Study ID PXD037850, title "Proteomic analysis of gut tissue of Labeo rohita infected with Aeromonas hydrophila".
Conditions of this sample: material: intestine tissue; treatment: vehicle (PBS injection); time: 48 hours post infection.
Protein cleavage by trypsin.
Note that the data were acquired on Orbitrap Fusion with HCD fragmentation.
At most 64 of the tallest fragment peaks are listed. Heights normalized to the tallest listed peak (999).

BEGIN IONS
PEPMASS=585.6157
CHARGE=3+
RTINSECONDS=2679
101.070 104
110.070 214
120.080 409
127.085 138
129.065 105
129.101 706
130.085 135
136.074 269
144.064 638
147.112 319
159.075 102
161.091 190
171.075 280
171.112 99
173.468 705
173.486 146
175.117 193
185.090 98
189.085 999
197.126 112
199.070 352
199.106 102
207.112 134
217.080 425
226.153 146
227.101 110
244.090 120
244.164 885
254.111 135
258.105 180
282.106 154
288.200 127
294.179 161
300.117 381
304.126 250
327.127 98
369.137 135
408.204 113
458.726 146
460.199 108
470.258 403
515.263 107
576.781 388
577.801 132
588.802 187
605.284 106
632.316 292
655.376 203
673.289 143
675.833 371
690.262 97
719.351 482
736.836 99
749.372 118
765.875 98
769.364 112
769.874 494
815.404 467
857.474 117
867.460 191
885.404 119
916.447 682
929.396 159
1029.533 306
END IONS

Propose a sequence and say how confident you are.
{"DTTSSSFLTC(cam)GKPEPK": "high"}

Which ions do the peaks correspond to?
147.112 [y(1)], 244.164 [y(2)], 470.258 [y(4)], 655.376 [y(6)], 815.404 [y(7)], 408.204 [y(7)^2+], 916.447 [y(8)], 458.726 [y(8)^2+], 1029.533 [y(9)], 515.263 [y(9)^2+], 588.802 [y(10)^2+], 632.316 [y(11)^2+], 675.833 [y(12)^2+], 719.351 [y(13)^2+], 769.874 [y(14)^2+], 217.080 [b(2)], 129.101 [y(1)-H2O], 130.085 [y(1)-NH3], 226.153 [y(2)-H2O], 199.070 [b(2)-H2O], 300.117 [b(3)-H2O], 189.085 [a(2)], 199.106 [internal PE-CO], 227.101 [internal PE], 120.080 [immonium F]

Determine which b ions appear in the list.
b2.

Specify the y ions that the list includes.
y1, y2, y4, y6, y7, y8, y9, y10, y11, y12, y13 and y14.

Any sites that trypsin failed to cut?
None were missed.

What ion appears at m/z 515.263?
The ion at m/z 515.263 is y(9)^2+, corresponding to the last 9 residues (LTCGKPEPK), charge 2+.